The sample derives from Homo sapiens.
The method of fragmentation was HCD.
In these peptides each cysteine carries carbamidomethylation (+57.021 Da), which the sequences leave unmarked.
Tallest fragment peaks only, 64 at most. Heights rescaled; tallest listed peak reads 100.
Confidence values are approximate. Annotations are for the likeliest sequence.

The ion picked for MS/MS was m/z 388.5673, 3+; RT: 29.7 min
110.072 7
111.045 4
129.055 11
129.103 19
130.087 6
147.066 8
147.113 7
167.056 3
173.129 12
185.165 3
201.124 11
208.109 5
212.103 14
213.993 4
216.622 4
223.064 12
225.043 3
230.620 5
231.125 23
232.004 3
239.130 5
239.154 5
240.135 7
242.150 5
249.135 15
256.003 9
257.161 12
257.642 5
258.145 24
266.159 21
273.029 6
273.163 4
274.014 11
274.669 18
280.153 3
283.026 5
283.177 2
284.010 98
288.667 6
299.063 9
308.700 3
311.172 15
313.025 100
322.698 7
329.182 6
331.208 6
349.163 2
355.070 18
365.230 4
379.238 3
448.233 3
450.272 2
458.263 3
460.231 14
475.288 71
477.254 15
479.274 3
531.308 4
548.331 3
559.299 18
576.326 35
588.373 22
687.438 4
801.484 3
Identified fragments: {"y1 +K": 147.113, "y4 +SLQ": 475.288, "y5 +I": 588.373, "y6 +V": 687.438, "y7 +N": 801.484, "b2 +KH": 266.159, "b4 +PN": 477.254, "b4²⁺": 239.130, "b5 +V": 576.326, "b5²⁺": 288.667, "y1-H2O": 129.103, "y1-NH3": 130.087, "y2-H2O": 257.161, "y2-NH3": 258.145, "y4-NH3": 458.263, "b2-NH3": 249.135, "b4-NH3": 460.231, "b4-NH3²⁺": 230.620, "b5-NH3": 559.299, "b5-NH3²⁺": 280.153, "a5": 548.331, "internal-PNV": 311.172, "internal-SLQ": 329.182, "internal-HPN": 349.163, "internal-HPNV": 448.233, "immonium H": 110.072}
Top candidate: KHPNVISLQK [0.99]
Formula: C52H90N16O14
Calculated mass: 1162.6822 Da
Precursor error: -1.9 ppm
Matched intensity: 43%
Protein match: Cyclin-dependent kinase 8 (CDK8, P49336)
Residues: 74-83
Stretches of unproven order: K1-H2, S7-Q9